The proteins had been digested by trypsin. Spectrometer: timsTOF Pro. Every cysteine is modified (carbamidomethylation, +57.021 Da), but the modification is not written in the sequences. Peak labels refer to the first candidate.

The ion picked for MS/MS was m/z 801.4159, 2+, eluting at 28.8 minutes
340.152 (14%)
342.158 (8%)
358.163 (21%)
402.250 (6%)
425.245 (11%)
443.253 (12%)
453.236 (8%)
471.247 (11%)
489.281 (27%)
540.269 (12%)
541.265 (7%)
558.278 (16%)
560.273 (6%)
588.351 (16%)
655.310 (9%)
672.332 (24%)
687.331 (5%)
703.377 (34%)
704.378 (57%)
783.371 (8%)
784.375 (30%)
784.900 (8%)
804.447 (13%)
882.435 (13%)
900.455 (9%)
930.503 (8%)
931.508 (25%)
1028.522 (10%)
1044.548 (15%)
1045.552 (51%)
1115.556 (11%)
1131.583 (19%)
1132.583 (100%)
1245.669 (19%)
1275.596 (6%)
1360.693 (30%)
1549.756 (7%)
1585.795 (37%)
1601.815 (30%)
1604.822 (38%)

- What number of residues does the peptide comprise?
  Number of residues: 14.

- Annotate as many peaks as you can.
    340.15 b3-H2O
  358.16 b3
  402.25 y3
  443.25 a4
  453.24 b4-H2O
  471.25 b4
  489.28 y4
  540.27 b5-H2O
  558.28 b5
  588.35 y5
  703.38 y6
  882.44 b8-NH3
  930.50 y8
  1044.55 y9
  1131.58 y10
  1601.82 p

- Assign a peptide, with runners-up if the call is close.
  EIDISNQVDVSNLR
Probability correct: 99%

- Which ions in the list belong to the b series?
  b3, b4 and b5.